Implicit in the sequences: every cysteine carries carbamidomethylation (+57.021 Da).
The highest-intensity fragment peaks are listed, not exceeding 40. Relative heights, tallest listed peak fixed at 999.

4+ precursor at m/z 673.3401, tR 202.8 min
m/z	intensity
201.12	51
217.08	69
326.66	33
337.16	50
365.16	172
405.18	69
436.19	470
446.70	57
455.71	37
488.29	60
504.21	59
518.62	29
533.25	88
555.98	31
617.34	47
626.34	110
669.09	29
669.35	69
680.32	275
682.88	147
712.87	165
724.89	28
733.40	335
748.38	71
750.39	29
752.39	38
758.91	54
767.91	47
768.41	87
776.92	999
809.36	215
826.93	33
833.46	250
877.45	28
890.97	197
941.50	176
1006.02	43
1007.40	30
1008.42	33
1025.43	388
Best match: [+42.0106]-ANHAPFETDISTLTRFVMEQGRK
Estimated confidence: almost certain, 99%
Could also be: none
Elemental formula: C117H184N34O37S
Theoretical neutral mass: 2689.3282 Da
Matched intensity: 90%
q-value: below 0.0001
Species: Mus musculus
Residues whose order the peaks leave open: A1-H3, T14-V17, Q20-K23
Annotation: 776.92 y13 2+ | 436.19 b4 | 1025.43 b9 | 733.40 y12 2+ | 680.32 b6 | 833.46 y14 2+ | 809.36 b7 | 890.97 y15 2+ | 941.50 y16 2+ | 365.16 b3 | 682.88 y11 2+ | 626.34 y10 2+ | 533.25 b5 | 768.41 y13-NH3 2+ | 748.38 y6 | 217.08 internal TD | 405.18 b7 2+ | 488.29 y4 | 504.21 b9-H2O 2+ | 446.70 b8-H2O 2+ | 201.12 internal IS | 337.16 a3 | 767.91 y13-H2O 2+ | 617.34 y5 | 1006.02 y17 2+ | 752.39 y19 3+ | 455.71 b8 2+ | 555.98 y14 3+ | 724.89 y12-NH3 2+

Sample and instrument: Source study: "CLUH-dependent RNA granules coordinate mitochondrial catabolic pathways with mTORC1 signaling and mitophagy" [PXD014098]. organism=Mus musculus. The sample: material: primary hepatocytes; genotype: liver-specific Cluh knockout. Protease used: trypsin. Data were collected with HCD fragmentation on Q Exactive.